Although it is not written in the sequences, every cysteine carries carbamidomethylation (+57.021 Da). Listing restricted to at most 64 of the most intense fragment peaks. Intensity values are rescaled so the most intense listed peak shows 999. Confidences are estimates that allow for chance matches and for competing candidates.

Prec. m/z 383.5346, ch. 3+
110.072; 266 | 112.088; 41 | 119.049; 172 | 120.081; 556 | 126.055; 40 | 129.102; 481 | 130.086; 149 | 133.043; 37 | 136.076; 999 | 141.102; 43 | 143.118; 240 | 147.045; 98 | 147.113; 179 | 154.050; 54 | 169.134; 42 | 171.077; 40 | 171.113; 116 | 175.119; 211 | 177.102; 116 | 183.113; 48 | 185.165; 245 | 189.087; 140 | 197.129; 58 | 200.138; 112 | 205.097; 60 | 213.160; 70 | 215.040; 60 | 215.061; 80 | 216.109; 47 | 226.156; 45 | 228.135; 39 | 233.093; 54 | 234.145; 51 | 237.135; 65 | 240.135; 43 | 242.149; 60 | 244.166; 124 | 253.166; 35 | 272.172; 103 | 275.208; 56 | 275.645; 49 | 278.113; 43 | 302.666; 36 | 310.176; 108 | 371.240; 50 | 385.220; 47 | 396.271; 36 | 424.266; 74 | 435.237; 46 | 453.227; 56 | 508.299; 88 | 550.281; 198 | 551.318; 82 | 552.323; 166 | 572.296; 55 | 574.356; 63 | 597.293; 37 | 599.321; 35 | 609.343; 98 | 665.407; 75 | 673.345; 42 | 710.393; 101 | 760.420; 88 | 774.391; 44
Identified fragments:
| m/z | ion |
|---|---|
| 175.119 | y1 +R |
| 435.237 | y3 +LM(+15.99) |
| 572.296 | y4 +H |
| 673.345 | y5 +T |
| 774.391 | y6 +T |
| 171.113 | b2 +VA |
| 228.135 | b3 +G |
| 371.240 | y3-CH4SO |
| 508.299 | y4-CH4SO |
| 609.343 | y5-CH4SO |
| 710.393 | y6-CH4SO |
| 143.118 | a2 |
| 200.138 | a3 |
| 110.072 | imm H |
| 112.088 | imm R-NH3 |
| 120.081 | imm F |
Peptide candidates: {"VAGFTTHLM(+15.99)R": "99%"}
Modifications: oxidation on M9
Formula: C50H81N15O14S
Precursor mass error: +1.0 ppm
Explained intensity: 29%
Cleavages seen: 7 of 9
From protein: 40S ribosomal protein S17 (LOC100846322, I1I4T0)
Residues: 50-59
Taxon: Brachypodium distachyon
Observed mass: 1147.582 Da

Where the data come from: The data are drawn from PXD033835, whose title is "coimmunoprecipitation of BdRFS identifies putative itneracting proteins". The sample material stems from Brachypodium distachyon. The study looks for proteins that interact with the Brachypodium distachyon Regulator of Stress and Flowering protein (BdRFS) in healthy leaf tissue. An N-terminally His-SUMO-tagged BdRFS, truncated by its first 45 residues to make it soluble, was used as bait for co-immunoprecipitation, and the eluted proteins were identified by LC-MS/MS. The sample: material: leaf; health: healthy; extract: co-immunoprecipitation eluate, in-gel trypsin digest. The proteins underwent trypsin digestion. The spectra come from Q Exactive HF, and fragmentation was by HCD.